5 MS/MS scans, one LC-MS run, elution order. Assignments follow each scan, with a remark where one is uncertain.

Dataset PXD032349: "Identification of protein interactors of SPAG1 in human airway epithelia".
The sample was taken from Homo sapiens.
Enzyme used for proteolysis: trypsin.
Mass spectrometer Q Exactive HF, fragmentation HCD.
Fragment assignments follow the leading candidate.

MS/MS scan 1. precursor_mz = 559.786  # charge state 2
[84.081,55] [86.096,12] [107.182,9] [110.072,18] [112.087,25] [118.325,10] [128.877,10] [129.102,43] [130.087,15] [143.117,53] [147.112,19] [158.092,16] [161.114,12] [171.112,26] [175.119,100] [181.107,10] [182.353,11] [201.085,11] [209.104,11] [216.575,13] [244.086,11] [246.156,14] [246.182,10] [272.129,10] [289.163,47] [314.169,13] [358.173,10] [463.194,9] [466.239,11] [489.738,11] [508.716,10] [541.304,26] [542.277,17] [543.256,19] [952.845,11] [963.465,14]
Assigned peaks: nothing assigned
Match: unidentified

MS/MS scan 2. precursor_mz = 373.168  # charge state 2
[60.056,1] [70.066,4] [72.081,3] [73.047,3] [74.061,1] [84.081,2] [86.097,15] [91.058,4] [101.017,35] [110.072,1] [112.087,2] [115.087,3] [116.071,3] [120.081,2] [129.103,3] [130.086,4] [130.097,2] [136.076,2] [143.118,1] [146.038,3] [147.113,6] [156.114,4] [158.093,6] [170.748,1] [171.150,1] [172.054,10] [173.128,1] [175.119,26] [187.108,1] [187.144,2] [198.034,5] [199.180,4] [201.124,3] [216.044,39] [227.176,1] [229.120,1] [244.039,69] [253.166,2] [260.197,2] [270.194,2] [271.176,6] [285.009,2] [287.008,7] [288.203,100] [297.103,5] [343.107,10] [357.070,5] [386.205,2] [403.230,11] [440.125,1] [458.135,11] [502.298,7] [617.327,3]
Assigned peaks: nothing assigned
Match: no peptide assigned

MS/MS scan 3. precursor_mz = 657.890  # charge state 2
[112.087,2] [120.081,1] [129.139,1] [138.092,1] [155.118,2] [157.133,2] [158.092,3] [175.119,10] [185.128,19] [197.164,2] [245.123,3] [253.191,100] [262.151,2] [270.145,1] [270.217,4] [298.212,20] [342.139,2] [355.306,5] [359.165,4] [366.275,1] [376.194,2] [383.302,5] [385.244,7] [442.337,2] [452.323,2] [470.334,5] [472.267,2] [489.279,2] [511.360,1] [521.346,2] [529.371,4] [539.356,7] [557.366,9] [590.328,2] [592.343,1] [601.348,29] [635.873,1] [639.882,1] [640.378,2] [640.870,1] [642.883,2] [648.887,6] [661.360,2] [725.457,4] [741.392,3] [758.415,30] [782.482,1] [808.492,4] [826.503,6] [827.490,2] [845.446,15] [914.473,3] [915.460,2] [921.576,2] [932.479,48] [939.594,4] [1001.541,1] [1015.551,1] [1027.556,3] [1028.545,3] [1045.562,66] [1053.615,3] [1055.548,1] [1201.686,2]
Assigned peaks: nothing assigned
Match: none found

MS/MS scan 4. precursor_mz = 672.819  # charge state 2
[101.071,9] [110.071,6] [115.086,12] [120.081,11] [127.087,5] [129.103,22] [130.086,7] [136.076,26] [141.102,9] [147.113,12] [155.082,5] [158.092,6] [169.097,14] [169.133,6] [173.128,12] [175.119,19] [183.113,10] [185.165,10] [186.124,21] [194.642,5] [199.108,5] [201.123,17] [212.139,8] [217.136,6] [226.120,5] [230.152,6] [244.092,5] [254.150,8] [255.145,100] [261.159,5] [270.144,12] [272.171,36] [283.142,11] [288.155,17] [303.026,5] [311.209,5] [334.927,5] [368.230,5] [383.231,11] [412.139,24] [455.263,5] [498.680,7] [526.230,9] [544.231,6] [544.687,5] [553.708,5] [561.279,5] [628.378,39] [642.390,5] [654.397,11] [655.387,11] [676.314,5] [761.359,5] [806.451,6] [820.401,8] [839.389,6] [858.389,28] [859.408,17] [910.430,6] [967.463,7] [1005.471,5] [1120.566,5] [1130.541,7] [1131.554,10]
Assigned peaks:
- 147.113: y1+ +K
- 561.279: y5+
- 676.314: y6+ +D
- 839.389: y7+ +Y
- 910.430: y8+ +A
- 201.123: b2+ +LS
- 129.103: y1-H2O+
- 130.086: y1-NH3+
- 186.124: y2-H2O+
- 183.113: b2-H2O+
- 254.150: b3-H2O+
- 173.128: a2+
- 136.076: immonium Y
Match: LSAYAYDIEDGK, very likely
PTMs: none
Monoisotopic mass: 1343.6245 Da
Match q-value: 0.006

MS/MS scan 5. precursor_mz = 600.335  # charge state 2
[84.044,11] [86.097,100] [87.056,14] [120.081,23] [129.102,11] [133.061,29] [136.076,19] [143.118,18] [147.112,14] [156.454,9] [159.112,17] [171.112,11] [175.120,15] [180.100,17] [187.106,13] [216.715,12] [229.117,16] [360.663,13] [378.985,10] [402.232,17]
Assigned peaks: nothing assigned
Match: unknown